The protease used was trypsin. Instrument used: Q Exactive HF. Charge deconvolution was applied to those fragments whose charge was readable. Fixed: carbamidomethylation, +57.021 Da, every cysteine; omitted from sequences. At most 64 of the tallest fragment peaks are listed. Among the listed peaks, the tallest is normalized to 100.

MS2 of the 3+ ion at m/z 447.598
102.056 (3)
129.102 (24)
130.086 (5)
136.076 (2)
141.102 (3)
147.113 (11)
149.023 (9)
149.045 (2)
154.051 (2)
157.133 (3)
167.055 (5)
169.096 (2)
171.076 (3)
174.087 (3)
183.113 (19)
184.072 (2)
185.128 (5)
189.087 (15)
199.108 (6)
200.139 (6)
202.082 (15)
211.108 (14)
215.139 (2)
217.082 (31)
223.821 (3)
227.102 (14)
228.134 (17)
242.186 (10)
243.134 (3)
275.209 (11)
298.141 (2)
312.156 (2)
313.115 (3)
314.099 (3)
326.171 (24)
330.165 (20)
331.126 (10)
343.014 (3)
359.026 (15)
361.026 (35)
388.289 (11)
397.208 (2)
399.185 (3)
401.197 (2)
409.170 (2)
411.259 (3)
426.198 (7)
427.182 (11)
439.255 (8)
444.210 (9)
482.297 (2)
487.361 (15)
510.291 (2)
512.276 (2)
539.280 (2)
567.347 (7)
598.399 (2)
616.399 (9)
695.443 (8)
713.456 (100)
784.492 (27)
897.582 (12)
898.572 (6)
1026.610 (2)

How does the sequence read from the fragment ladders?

Precursor at m/z 447.598 and 3+, hence neutral mass 1339.772 Da.

y series, C-terminal residue first, counted from water plus a proton (19.018):
y1 147.113: +128.095 = K
y2 275.209: +128.096 = K
y3 388.289: +113.080 = L/I
y4 487.361: +99.072 = V
y5 616.399: +129.038 = E
y6 713.456: +97.057 = P
y7 784.492: +71.036 = A
y8 897.582: +113.090 = L/I
y9 1026.610: +129.028 = E
MH+ - last y ion: 314.17 = possibly K + W (order not shown)

b ions read from the N-terminal end; the starting point is a proton (1.007):
b2 228.134: +227.127 = possibly A + R, or L/I + N, or Q + V (order not shown)
b4 444.210: +216.076 = possibly D + T, or E + S (order not shown)

Between the cleavages of b 228.134 and y 1026.610, by the precursor mass: 87.04 = S

The steps fix <227.127>SELAPEVLKK, where a mass stands for residues that they leave open. Mass does not tell L from I, so L stands for either.

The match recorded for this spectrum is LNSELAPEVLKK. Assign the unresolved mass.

The gap of 227.127 is LN, calculated 227.127.
Whole peptide: calculated 1339.771 Da, measured 1339.772.

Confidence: very high, 99%
Interpreted peaks: 713.46 -> y6+, 217.08 -> internal-SE, 784.49 -> y7+, 326.17 -> internal-PEV, 129.10 -> y1-H2O+, 330.17 -> internal-SEL, 228.13 -> b2+, 202.08 -> internal-NS, 487.36 -> y4+, 189.09 -> internal-SE-CO, 227.10 -> internal-PE, 211.11 -> b2-NH3+, 897.58 -> y8+, 427.18 -> b4-NH3+, 147.11 -> y1+, 388.29 -> y3+, 275.21 -> y2+, 331.13 -> internal-NSE, 242.19 -> internal-LK, 444.21 -> b4+, 616.40 -> y5+, 439.26 -> internal-PEVL, 695.44 -> y6-H2O+, 567.35 -> internal-PEVLK, 426.20 -> b4-H2O+, 199.11 -> internal-PE-CO, 200.14 -> a2+, 130.09 -> y1-NH3+, 185.13 -> internal-LA, 174.09 -> internal-NS-CO, 313.12 -> internal-NSE-H2O, 157.13 -> internal-LA-CO, 141.10 -> internal-AP-CO, 102.06 -> Imm-E, 243.13 -> internal-EL, 184.07 -> internal-NS-H2O, 312.16 -> internal-SEL-H2O, 215.14 -> internal-EL-CO, 298.14 -> b3-NH3+, 169.10 -> internal-AP, 539.28 -> b5-H2O+, 1026.61 -> y9+, 598.40 -> y5-H2O+, 397.21 -> internal-APEV